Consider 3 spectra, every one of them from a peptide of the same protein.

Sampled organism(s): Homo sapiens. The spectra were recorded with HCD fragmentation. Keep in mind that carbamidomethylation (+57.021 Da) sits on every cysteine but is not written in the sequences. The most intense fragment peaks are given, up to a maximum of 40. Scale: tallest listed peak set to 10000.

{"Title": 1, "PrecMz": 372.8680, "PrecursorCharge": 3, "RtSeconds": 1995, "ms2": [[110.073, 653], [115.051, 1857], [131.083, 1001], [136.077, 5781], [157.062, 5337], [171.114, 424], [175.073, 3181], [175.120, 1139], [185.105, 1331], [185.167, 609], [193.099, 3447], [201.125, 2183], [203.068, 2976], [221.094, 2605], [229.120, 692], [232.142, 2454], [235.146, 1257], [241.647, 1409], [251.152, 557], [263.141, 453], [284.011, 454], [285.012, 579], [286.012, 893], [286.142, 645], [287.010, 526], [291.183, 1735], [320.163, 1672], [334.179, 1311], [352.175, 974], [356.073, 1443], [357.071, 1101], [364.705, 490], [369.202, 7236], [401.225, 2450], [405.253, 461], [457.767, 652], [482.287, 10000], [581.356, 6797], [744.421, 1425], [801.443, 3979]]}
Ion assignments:
175.120 y1
232.142 y2
369.202 y3
185.105 y3(2+)
482.287 y4
241.647 y4(2+)
581.356 y5
291.183 y5(2+)
744.421 y6
801.443 y7
401.225 y7(2+)
457.767 y8(2+)
203.068 b2
352.175 y3-NH3
175.073 a2
171.114 internal LG
193.099 internal GY-CO
201.125 internal DL-CO
221.094 internal GY
229.120 internal DL
235.146 internal YV-CO
251.152 internal IH
263.141 internal YV
286.142 internal DLG
320.163 internal GYV
334.179 internal LGY
110.073 immonium H
136.077 immonium Y
Hits:
#1 SDLGYVIHGR | 99%

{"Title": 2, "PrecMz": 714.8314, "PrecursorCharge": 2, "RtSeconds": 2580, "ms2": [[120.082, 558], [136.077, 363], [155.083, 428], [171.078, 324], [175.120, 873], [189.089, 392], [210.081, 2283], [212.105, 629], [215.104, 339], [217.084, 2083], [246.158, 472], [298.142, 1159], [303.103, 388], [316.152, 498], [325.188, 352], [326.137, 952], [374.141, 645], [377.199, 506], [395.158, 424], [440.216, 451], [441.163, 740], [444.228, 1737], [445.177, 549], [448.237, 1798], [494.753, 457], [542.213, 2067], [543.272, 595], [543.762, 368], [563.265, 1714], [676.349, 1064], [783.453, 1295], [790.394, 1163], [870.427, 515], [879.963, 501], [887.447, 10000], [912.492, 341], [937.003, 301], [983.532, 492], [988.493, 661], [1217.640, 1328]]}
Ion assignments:
175.120 y1
246.158 y2
377.199 y3
448.237 y4
563.265 y5
676.349 y6
790.394 y7
887.447 y8
444.228 y8(2+)
988.493 y9
494.753 y9(2+)
326.137 b3
441.163 b4
542.213 b5
870.427 y8-NH3
298.142 a3
189.089 internal DT-CO
212.105 internal PN
215.104 internal DV
217.084 internal DT
316.152 internal VDT
325.188 internal PNL
440.216 internal PNLD
Hits:
#1 [Gln->pyro-Glu]-QDVDTPNLDAMAR | 99%

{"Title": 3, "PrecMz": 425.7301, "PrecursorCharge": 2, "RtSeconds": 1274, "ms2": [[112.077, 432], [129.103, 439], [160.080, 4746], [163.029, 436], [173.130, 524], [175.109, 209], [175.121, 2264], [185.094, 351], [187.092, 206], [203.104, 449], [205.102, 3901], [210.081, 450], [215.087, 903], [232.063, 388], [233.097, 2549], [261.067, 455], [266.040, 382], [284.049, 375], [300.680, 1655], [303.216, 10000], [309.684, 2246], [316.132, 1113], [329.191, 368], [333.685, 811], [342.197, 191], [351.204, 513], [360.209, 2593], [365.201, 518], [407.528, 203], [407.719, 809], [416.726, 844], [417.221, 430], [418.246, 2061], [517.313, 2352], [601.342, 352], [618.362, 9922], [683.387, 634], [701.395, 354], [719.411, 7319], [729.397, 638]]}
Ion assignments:
175.121 y1
303.216 y2
418.246 y3
517.313 y4
618.362 y5
309.684 y5(2+)
719.411 y6
360.209 y6(2+)
233.097 b2
601.342 y5-NH3
300.680 y5-H2O(2+)
701.395 y6-H2O
351.204 y6-H2O(2+)
215.087 b2-H2O
316.132 b3-H2O
205.102 a2
416.726 parent-H2O(2+)
175.109 internal TT-CO
185.094 internal TT-H2O
203.104 internal TT
Hits:
#1 MTTVDKR | 99%

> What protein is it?
Ectonucleotide pyrophosphatase/phosphodiesterase family member 7 (ENPP7, Q6UWV6).

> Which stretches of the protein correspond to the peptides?
QDVDTPNLDAMAR (47-59), MTTVDKR (249-255), SDLGYVIHGR (334-343).

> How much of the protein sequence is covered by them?
30 of its 458 residues (7%).